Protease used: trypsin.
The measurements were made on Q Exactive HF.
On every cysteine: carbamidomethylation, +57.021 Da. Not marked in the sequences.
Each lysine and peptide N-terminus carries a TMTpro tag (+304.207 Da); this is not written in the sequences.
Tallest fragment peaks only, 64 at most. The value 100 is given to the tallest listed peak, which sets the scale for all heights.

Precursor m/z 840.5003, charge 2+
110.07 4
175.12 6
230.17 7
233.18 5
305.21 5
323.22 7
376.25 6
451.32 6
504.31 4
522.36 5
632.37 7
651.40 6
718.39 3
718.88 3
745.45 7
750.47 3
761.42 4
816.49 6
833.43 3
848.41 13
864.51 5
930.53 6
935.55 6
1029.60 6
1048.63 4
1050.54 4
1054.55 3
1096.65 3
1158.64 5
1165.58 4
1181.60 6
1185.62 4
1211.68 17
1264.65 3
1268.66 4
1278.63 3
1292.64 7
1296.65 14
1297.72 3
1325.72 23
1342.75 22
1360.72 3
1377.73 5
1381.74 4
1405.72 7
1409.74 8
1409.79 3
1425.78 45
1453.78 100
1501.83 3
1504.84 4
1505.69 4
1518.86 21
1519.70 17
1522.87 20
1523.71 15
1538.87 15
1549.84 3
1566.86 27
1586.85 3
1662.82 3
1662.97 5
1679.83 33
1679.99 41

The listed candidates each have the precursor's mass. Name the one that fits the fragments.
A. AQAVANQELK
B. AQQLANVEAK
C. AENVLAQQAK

Answer: B

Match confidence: 0.99
Explained peaks:
- precursor, 1679.99
- b_9-H2O, 1211.68
- b_4, 745.45
- b_3, 632.37
- b_6, 930.53
- b_5, 816.49
- b_7, 1029.60
- y_1, 451.32
- y_6, 935.55
- y_3, 651.40
- b_1, 376.25
- cleaved tag, 305.21
- y_2, 522.36
- y_5, 864.51
- b_8, 1158.64
- b_2, 504.31
- y_7, 1048.63
- y_4, 750.47